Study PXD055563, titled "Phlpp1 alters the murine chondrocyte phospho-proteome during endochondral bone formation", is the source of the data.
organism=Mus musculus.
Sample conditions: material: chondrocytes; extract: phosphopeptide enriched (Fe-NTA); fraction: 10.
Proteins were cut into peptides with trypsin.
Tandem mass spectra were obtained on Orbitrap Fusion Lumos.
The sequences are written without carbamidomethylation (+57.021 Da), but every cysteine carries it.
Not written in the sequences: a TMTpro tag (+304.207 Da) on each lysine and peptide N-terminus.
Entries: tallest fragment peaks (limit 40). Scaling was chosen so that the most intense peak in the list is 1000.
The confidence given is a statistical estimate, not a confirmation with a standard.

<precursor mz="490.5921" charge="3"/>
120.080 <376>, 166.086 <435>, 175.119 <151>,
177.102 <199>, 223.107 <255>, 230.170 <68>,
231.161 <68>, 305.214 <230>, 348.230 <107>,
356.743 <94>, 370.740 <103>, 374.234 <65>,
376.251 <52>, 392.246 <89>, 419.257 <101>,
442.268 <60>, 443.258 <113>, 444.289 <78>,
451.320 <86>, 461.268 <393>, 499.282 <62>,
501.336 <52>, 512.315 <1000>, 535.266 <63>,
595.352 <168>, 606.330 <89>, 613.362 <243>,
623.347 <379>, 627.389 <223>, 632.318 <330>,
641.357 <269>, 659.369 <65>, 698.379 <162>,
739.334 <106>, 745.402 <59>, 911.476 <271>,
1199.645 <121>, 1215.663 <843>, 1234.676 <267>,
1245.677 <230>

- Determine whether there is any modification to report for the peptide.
  Yes: phosphorylation on S3.

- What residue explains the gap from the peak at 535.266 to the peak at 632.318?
  The distance between the peaks is 97.052, which fits the residue mass of proline (P), 97.053.

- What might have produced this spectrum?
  {"RPS[Phospho]LPCISR": "99%"}

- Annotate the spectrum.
  - y5, 632.318
- y8-H3PO4, 911.476
- whole tag, 305.214
- b3-H3PO4, 627.389
- y1, 175.119
- b4-H3PO4^2, 370.740
- b1^2, 231.161
- y4, 535.266
- b6-H3PO4^2, 499.282
- y6, 745.402

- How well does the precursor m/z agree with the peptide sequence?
  Theory gives m/z 490.5922; the error is then -0.1 ppm.

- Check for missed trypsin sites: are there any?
  No missed sites.

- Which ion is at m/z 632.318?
  What appears at m/z 632.318 is y5, namely the last 5 residues (PCISR), charge 1+.